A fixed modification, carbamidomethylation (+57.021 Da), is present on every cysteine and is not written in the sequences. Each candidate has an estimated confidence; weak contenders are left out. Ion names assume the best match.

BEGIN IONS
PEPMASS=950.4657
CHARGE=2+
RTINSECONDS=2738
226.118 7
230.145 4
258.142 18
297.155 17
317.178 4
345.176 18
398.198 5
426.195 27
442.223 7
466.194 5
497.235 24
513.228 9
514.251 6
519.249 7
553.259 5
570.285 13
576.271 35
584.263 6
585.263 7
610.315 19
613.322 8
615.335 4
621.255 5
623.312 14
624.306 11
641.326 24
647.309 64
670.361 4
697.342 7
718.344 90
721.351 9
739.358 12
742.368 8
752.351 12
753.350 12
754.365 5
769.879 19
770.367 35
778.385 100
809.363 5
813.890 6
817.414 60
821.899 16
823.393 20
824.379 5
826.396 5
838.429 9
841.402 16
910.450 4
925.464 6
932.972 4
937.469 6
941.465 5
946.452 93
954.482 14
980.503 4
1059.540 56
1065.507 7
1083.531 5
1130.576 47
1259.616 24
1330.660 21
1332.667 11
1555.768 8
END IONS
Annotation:
ion	m/z
y5	519.25
y6	576.27
y7	647.31
y8	718.34
y9	817.41
y10	946.45
y11	1059.54
y12	1130.58
y13	1259.62
y14	1330.66
y16	1555.77
y16²⁺	778.39
y17²⁺	821.90
b3	258.14
b4	345.18
b5	442.22
b6	570.29
b7	641.33
b8	770.37
b9	841.40
b10	954.48
b11	1083.53
y15-NH3²⁺	721.35
y16-NH3²⁺	769.88
b6-NH3	553.26
b7-H2O	623.31
b8-H2O	752.35
b9-H2O	823.39
b9-NH3	824.38
b10-NH3	937.47
b11-H2O	1065.51
a4	317.18
a8	742.37
precursor-H2O²⁺	941.47
internal PQ	226.12
internal PQA	297.16
internal PQAE	426.20
internal PQAEA	497.24
internal PQAEAI	610.32
Candidates: {"GSLSPQAEAIEVAAGESAGR": 0.99}
PTMs: none
Calculated monoisotopic mass: 1898.9334 Da
Precursor error: -8.7 ppm
Intensity explained: 85%
Cleavages seen: 13 of 19
Precursor neutral mass: 1898.917 Da
Peptide ends: one end was not made by the enzyme
Residues the ladder does not order: G1-L3, E16-R20

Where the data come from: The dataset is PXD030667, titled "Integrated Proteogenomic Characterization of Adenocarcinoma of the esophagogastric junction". The sample was prepared from Homo sapiens. Digestion: trypsin. Instrument: autoflex.